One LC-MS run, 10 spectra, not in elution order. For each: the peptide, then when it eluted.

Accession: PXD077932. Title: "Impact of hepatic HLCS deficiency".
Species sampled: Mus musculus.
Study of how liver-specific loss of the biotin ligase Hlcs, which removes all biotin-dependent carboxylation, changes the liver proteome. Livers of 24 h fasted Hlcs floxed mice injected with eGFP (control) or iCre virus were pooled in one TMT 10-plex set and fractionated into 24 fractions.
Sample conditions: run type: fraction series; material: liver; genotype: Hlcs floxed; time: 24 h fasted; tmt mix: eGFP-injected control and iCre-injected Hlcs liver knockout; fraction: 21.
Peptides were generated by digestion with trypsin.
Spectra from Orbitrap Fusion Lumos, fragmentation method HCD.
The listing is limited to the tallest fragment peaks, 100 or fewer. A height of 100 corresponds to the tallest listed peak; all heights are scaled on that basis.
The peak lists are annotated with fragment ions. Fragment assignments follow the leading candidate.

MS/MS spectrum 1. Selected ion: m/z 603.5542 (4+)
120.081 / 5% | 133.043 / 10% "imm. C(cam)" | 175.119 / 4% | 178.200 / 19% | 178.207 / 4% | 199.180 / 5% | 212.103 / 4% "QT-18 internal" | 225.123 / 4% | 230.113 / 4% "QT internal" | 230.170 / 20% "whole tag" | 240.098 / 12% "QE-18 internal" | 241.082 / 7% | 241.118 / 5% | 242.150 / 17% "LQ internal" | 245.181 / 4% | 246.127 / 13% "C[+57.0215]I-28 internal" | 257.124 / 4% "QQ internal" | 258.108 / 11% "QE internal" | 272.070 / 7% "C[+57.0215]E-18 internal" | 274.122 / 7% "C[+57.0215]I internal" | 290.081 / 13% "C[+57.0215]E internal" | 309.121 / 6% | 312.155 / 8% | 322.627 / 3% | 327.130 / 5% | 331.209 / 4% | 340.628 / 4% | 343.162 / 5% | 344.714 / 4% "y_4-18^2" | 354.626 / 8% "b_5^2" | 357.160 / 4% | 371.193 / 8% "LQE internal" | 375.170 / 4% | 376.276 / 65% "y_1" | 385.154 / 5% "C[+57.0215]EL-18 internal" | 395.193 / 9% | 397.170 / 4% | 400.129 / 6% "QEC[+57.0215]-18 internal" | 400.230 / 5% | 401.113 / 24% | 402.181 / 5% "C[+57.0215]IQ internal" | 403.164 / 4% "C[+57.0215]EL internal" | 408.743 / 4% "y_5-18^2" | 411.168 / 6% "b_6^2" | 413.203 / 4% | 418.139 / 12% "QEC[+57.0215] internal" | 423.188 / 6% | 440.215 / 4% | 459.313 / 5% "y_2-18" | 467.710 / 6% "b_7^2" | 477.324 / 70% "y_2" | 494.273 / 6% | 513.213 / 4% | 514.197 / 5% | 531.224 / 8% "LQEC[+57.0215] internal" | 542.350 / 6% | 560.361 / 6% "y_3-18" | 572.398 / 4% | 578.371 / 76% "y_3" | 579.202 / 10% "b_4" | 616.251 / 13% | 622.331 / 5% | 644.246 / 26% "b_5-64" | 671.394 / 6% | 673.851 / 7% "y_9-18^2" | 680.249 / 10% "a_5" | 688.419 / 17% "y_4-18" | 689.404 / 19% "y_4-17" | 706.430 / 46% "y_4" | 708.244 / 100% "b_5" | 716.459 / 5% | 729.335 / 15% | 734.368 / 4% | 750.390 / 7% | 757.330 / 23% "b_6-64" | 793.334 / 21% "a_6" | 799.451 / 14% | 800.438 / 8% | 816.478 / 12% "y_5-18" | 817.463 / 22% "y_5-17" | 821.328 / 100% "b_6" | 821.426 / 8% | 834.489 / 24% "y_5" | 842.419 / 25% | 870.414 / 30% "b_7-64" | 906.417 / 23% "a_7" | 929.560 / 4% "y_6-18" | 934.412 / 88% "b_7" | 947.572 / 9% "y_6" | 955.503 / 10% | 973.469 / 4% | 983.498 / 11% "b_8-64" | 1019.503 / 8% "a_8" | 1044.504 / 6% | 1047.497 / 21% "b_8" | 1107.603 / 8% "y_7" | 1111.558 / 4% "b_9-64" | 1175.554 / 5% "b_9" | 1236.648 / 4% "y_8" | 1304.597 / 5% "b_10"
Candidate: M[+15.9949]RDC[+57.0215]ELLLQEC[+57.0215]IQQTTK[+229.1629]
Assignment confidence: confident
Lower-ranked matches: -
RT (min): 57.6

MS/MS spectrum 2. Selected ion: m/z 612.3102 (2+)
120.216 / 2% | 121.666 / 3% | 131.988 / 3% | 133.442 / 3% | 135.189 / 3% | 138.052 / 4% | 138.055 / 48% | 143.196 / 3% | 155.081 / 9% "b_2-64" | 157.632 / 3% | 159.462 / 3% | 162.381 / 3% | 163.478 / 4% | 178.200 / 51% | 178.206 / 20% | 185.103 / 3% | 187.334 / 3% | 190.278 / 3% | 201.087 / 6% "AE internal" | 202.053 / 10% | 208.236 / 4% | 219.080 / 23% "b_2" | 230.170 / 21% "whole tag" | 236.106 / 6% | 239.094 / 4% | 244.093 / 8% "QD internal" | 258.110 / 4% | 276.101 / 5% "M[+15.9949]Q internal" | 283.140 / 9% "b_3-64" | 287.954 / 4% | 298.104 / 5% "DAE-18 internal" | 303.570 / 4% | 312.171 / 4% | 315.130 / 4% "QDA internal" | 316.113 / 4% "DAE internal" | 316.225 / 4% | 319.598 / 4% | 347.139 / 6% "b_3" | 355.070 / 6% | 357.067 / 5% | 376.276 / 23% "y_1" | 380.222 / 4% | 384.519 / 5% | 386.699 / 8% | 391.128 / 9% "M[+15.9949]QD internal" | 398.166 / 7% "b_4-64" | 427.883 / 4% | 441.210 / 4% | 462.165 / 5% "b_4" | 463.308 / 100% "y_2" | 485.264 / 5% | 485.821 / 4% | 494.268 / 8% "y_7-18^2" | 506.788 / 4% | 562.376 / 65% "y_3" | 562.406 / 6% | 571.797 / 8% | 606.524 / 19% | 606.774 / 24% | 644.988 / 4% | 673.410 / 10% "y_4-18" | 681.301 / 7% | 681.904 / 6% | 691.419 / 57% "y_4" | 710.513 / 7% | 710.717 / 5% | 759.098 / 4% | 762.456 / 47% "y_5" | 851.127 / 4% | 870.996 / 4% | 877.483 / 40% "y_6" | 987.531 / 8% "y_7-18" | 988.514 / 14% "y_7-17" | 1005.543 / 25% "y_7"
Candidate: AM[+15.9949]QDAEVSK[+229.1629]
Assignment confidence: confident
Lower-ranked matches: -
RT (min): 18.1

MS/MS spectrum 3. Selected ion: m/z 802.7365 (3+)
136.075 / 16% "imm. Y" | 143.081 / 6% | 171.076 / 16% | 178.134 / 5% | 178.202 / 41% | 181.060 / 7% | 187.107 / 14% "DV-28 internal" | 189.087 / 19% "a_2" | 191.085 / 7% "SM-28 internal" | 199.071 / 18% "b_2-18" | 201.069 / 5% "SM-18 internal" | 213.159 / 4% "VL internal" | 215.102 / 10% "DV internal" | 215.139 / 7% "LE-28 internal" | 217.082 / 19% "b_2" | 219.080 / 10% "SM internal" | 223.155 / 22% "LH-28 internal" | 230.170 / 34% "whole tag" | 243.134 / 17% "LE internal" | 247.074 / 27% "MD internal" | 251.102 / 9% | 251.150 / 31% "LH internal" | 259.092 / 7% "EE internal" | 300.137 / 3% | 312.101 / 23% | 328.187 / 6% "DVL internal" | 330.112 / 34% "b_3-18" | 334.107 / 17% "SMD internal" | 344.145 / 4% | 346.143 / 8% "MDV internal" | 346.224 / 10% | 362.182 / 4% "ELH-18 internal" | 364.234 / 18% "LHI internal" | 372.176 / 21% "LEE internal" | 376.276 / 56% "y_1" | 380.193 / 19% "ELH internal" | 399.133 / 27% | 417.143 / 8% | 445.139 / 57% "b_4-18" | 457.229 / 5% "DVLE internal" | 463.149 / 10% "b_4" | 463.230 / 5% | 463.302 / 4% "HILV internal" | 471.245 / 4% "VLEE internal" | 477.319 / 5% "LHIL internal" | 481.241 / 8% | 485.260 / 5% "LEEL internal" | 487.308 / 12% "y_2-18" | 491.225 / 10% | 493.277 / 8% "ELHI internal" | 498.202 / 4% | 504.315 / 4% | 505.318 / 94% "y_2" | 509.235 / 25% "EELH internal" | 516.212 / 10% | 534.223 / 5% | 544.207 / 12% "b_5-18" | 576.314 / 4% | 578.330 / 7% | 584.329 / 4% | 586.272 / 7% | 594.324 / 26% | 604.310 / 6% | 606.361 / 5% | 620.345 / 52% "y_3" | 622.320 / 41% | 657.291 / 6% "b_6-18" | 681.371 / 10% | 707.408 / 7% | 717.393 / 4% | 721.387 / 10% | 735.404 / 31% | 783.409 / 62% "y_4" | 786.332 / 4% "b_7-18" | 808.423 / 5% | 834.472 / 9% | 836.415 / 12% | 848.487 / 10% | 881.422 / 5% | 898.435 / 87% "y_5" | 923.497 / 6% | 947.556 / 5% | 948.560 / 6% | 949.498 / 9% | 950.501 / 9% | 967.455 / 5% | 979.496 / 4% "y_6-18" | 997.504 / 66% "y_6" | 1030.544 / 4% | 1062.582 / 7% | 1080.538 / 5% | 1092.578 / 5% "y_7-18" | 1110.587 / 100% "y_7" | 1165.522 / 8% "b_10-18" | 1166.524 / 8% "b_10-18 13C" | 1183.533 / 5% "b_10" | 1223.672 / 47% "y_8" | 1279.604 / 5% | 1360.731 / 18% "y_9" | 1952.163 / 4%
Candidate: ESMDVLEELHILVDYDEK[+229.1629]
Assignment confidence: confident
Lower-ranked matches: -
RT (min): 77.7

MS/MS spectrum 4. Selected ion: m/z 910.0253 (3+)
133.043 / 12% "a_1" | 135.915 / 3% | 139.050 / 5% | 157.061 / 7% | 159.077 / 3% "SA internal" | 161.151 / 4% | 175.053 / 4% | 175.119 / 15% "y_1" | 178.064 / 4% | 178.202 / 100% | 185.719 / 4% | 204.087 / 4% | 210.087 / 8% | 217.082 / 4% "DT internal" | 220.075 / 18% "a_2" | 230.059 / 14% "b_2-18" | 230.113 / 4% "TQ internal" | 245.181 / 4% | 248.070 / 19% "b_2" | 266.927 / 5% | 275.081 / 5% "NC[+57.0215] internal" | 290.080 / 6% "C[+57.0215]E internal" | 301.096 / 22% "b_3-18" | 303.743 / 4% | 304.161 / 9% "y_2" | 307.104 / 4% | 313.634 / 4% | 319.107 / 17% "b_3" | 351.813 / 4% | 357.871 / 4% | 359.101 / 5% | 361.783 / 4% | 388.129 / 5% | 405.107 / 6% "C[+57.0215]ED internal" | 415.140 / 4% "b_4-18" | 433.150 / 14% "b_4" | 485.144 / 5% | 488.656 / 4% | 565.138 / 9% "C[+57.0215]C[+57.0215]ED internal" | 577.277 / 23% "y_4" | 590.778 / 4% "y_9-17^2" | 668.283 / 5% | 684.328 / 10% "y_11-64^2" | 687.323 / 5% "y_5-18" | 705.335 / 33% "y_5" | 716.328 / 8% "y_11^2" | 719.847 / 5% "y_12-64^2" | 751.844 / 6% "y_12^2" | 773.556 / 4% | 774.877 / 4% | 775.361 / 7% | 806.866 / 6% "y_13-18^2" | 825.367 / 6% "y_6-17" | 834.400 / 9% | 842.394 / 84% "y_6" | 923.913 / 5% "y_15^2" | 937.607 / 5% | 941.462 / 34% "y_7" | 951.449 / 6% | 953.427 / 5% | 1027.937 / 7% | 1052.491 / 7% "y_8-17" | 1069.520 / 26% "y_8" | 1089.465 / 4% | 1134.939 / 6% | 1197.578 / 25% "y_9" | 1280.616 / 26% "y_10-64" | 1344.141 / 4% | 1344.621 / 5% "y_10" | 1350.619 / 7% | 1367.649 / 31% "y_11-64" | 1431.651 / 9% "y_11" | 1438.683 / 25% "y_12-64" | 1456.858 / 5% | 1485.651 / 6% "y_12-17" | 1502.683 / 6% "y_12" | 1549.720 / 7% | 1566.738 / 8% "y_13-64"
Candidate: C[+57.0215]SANC[+57.0215]C[+57.0215]EDTQASM[+15.9949]QQVHQC[+57.0215]IER
Assignment confidence: confident
Lower-ranked matches: -
RT (min): 25.8

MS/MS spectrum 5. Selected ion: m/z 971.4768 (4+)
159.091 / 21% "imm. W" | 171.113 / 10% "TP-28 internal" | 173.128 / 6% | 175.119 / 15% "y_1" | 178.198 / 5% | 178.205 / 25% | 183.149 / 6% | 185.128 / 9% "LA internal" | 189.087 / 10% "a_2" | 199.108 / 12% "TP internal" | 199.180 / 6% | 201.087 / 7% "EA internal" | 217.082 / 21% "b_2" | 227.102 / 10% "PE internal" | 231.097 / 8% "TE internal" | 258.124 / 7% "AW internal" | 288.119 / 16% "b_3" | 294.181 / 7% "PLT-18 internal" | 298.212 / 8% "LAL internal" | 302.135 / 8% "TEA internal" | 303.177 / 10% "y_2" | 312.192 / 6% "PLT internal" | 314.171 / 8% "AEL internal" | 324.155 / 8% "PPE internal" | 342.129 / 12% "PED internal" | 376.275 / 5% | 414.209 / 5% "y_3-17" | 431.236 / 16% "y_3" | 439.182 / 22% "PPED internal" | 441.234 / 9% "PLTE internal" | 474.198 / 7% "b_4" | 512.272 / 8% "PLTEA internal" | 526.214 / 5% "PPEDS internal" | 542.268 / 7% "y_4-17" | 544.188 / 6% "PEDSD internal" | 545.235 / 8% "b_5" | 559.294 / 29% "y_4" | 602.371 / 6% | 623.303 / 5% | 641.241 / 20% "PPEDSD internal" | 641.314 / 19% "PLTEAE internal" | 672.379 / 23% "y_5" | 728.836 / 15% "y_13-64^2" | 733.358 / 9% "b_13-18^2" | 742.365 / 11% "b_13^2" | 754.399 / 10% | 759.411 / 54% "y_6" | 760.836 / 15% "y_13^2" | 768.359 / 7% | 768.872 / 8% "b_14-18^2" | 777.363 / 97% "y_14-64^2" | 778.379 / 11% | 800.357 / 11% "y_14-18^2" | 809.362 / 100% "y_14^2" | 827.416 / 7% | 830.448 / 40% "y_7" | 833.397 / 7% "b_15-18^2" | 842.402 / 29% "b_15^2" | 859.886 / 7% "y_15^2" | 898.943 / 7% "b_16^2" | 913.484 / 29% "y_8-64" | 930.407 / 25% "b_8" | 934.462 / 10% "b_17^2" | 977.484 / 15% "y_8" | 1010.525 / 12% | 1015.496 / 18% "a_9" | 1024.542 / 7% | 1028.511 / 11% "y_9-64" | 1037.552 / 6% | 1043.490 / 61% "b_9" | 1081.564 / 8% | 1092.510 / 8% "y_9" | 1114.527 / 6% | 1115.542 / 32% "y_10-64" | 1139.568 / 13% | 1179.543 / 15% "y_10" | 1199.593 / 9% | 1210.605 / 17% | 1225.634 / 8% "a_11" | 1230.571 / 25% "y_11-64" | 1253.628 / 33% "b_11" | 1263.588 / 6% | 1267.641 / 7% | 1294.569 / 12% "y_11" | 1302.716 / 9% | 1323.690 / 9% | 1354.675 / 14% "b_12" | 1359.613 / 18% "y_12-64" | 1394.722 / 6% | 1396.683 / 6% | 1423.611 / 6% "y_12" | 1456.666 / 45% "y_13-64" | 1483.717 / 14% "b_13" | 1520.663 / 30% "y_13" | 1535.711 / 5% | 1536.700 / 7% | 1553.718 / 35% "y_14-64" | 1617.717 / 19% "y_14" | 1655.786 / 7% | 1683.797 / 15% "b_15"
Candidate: SEAWADNRLPLTEAELALIATPPEDSDM[+15.9949]ASLQQQR
Assignment confidence: confident
Lower-ranked matches: -
RT (min): 70.8

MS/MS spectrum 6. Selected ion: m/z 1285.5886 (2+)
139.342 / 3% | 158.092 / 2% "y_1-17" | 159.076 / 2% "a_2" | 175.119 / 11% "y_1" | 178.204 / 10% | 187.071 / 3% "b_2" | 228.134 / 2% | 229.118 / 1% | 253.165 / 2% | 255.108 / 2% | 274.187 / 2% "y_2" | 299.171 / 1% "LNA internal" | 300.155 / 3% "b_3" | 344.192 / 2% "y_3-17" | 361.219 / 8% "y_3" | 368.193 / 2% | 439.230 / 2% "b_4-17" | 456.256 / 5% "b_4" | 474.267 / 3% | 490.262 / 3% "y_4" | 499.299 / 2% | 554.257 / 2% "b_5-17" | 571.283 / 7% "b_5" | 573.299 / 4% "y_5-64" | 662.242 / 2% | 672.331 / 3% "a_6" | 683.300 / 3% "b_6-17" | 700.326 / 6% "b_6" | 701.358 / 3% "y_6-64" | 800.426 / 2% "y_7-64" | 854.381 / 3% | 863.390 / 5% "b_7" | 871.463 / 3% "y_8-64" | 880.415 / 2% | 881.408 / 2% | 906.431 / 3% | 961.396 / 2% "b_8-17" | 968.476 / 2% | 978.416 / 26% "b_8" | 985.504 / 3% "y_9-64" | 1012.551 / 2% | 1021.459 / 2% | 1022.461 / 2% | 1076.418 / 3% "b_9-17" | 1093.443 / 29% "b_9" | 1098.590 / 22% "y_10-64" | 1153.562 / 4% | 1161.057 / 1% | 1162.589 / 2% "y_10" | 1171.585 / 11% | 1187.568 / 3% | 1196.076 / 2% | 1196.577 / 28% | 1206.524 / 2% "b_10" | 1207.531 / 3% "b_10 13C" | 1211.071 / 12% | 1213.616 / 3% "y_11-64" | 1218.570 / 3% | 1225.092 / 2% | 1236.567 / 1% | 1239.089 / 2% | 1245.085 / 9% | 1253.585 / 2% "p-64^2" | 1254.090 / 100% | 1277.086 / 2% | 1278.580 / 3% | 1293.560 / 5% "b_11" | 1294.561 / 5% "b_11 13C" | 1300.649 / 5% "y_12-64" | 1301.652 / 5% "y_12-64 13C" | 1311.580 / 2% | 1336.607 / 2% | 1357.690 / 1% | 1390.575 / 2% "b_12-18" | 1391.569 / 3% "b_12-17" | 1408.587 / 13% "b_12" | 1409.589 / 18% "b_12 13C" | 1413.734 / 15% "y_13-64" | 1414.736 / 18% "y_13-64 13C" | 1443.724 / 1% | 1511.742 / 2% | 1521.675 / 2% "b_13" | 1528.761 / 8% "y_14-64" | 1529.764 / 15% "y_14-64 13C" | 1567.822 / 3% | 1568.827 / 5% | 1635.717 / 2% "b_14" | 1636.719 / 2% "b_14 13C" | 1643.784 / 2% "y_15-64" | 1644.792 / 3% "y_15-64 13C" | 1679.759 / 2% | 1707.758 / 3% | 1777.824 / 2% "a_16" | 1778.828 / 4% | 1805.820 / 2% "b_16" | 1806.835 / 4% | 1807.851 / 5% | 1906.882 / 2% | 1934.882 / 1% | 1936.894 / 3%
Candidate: DALRDEYDDLSDLNAVQM[+15.9949]ESVR
Assignment confidence: confident
Lower-ranked matches: -
RT (min): 62.3

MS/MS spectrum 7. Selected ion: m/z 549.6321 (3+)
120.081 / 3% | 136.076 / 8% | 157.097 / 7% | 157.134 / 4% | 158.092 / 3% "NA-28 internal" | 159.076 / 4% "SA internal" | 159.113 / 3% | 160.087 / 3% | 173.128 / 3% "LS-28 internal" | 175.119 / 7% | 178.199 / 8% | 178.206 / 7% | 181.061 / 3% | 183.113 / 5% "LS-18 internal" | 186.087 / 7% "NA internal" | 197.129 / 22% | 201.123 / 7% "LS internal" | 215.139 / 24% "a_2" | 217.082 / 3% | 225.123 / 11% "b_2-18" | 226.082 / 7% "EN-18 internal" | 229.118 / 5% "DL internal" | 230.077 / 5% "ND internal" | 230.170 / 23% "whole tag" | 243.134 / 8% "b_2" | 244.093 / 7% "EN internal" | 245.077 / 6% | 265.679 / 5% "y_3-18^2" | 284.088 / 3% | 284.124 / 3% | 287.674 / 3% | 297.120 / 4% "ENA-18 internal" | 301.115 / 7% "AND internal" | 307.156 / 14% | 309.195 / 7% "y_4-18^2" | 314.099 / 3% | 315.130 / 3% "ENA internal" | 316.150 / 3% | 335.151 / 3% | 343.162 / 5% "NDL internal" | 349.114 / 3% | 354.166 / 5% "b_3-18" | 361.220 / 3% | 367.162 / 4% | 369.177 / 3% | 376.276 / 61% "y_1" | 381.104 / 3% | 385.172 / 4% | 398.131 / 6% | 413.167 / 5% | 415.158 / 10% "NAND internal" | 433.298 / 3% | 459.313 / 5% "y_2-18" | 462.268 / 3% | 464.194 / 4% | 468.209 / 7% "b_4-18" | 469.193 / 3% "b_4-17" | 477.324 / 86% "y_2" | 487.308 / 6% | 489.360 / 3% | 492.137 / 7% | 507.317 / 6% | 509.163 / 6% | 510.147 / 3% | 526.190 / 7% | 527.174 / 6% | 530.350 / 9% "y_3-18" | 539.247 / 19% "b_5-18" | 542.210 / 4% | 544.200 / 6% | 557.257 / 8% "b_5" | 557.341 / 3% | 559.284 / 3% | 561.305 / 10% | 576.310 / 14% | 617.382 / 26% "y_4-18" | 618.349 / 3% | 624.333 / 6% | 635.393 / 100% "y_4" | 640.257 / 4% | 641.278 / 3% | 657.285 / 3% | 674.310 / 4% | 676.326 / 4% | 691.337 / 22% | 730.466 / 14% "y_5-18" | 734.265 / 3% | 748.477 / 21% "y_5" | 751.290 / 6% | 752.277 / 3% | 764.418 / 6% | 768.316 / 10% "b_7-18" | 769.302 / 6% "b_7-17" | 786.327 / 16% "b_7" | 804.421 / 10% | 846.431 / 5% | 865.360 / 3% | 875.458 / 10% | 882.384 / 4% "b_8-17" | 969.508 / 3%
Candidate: ELENANDLLSATK[+229.1629]
Assignment confidence: confident
Lower-ranked matches: -
RT (min): 57.4

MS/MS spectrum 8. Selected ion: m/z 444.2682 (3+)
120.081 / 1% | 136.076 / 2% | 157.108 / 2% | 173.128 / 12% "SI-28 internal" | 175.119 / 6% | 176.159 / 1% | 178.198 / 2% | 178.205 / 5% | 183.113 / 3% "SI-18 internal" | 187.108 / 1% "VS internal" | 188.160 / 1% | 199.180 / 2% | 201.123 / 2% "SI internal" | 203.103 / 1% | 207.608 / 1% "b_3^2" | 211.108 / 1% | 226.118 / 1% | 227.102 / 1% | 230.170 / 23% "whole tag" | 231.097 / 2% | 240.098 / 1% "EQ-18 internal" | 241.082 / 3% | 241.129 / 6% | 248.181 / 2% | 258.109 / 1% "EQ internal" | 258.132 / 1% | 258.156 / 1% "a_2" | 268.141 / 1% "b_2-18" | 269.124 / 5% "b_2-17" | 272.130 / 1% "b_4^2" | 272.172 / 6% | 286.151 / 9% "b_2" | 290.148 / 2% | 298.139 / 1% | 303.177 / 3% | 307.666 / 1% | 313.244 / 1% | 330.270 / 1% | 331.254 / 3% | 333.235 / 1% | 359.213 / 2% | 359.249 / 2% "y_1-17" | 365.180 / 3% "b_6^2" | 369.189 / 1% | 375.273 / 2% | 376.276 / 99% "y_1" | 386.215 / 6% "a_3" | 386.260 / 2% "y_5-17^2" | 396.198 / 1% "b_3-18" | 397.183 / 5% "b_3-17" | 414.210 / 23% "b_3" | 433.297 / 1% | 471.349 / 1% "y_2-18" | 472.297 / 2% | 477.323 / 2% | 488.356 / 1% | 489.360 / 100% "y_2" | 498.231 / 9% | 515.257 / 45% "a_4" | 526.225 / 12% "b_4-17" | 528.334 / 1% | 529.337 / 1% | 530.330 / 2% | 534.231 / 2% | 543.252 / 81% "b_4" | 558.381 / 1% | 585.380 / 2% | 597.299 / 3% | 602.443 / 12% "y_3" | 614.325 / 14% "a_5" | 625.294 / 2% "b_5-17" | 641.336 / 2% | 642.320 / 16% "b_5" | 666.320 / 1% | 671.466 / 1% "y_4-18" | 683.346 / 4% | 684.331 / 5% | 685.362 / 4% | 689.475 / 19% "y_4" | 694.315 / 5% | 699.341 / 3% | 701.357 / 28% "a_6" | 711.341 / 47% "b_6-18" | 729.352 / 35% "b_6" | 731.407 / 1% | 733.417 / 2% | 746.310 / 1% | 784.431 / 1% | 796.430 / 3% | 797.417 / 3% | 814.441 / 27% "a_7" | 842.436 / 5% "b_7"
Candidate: REQEVSILK[+229.1629]
Assignment confidence: confident
Lower-ranked matches: -
RT (min): 37.1

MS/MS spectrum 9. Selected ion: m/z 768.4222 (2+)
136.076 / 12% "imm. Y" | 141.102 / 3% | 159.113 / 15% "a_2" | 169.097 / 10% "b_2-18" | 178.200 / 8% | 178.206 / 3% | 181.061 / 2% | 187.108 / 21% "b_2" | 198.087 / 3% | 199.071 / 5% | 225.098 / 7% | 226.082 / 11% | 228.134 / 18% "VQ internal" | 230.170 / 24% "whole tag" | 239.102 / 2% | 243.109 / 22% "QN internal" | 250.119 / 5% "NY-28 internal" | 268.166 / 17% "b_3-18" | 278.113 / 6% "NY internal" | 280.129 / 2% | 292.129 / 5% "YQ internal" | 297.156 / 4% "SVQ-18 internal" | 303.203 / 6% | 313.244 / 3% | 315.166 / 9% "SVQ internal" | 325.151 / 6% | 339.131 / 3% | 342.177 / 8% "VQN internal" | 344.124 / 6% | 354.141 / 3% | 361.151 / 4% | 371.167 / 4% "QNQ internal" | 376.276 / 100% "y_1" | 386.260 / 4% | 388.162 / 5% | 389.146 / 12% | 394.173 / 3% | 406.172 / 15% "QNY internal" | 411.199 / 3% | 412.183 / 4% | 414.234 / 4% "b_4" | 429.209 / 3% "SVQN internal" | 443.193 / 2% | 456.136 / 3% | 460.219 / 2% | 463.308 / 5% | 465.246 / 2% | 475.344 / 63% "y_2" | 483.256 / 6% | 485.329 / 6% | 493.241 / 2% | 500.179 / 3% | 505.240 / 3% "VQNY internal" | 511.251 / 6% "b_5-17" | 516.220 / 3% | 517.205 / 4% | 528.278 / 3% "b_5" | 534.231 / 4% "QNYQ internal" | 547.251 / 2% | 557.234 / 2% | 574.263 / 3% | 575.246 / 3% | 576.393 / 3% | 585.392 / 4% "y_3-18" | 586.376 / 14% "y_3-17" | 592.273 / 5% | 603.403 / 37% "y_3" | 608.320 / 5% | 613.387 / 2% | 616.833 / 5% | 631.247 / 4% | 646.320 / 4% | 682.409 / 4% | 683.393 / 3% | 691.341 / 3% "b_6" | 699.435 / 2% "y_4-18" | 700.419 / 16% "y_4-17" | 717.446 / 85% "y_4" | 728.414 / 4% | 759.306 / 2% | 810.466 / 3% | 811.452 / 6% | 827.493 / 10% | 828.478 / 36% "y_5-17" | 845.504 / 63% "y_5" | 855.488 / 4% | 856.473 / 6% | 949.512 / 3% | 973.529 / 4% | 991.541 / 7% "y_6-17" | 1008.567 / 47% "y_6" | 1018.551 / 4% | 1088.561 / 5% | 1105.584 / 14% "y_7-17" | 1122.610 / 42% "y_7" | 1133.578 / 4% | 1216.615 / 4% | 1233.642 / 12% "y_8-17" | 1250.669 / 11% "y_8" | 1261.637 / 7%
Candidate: VSVQNYQNQVK[+229.1629]
Assignment confidence: confident
Lower-ranked matches: -
RT (min): 35.2

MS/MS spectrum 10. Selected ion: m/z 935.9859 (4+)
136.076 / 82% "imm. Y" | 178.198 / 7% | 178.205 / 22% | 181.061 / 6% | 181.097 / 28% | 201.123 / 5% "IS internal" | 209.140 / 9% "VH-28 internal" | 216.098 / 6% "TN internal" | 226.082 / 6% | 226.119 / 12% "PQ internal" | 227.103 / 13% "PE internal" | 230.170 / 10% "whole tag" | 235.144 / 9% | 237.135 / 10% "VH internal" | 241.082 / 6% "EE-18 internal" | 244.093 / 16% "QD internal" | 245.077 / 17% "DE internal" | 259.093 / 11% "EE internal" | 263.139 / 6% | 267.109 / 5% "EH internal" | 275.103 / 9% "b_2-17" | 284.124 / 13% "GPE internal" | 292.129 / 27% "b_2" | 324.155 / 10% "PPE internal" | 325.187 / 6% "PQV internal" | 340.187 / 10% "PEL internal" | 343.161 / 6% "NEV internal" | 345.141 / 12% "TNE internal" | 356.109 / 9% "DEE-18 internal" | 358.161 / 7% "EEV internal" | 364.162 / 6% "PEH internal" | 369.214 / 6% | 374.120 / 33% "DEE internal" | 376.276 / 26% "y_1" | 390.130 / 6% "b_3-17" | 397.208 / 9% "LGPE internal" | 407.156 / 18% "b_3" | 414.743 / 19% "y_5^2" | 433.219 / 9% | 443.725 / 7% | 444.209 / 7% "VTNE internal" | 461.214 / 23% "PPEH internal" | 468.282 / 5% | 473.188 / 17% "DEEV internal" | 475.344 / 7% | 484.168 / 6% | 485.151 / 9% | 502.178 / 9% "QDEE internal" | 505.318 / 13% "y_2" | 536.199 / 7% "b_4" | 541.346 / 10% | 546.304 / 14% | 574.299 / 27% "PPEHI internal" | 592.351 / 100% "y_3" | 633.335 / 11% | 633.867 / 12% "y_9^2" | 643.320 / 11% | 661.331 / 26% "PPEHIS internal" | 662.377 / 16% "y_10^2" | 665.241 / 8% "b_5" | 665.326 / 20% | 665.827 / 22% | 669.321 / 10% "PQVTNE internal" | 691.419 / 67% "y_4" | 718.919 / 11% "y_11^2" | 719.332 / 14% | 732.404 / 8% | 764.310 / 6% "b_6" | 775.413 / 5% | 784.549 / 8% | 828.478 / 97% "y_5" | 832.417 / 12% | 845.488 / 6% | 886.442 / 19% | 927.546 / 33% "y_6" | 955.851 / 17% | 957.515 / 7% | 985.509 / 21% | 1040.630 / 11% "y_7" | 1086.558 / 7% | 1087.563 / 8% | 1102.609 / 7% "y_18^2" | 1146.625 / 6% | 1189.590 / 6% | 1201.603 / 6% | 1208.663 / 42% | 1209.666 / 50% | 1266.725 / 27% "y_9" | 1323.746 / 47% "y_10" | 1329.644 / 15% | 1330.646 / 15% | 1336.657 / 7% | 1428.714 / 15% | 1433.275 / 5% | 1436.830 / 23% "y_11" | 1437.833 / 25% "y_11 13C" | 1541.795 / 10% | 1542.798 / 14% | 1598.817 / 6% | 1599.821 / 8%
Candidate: YQDEEVLPPEHISPQVTNEVLGPELVHVSEK[+229.1629]
Assignment confidence: confident
Lower-ranked matches: -
RT (min): 64.3